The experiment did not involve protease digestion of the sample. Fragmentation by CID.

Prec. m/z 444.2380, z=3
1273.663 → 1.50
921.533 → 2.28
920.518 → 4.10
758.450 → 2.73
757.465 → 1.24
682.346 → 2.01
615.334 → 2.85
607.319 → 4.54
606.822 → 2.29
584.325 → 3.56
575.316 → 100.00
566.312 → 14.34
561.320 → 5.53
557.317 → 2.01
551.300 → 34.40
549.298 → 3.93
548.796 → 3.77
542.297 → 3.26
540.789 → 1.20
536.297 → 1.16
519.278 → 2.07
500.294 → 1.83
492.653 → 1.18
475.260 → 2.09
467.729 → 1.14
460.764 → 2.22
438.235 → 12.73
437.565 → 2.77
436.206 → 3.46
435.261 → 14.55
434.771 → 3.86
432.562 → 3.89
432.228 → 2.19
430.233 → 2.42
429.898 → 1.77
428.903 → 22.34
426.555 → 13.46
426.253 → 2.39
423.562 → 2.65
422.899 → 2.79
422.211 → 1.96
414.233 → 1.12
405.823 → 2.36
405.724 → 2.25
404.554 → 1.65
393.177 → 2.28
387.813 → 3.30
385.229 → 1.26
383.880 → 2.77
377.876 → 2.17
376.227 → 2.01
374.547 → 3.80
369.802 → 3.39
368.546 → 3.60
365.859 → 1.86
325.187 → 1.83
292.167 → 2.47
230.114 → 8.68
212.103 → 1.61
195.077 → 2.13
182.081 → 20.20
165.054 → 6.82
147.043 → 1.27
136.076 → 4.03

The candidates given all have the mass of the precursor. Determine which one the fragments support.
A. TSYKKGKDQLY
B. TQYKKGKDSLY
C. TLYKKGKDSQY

The answer is B. Series b and y, matched ions: 3 for A, 10 for B and 3 for C.

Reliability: almost certain, 99%
Peak labels: 136.076 is immonium Y, 182.081 is y1, 212.103 is b2-H2O, 230.114 is b2, 292.167 is int(YK), 325.187 is b5^2, 393.177 is b3, 405.724 is y7^2, 438.235 is p-H2O^3, 460.764 is y8-H2O^2, 475.260 is b8^2, 542.297 is y9-H2O^2, 551.300 is y9^2, 566.312 is b10-H2O^2, 575.316 is b10^2, 606.822 is y10-NH3^2, 615.334 is y10^2, 682.346 is y6, 920.518 is y8-H2O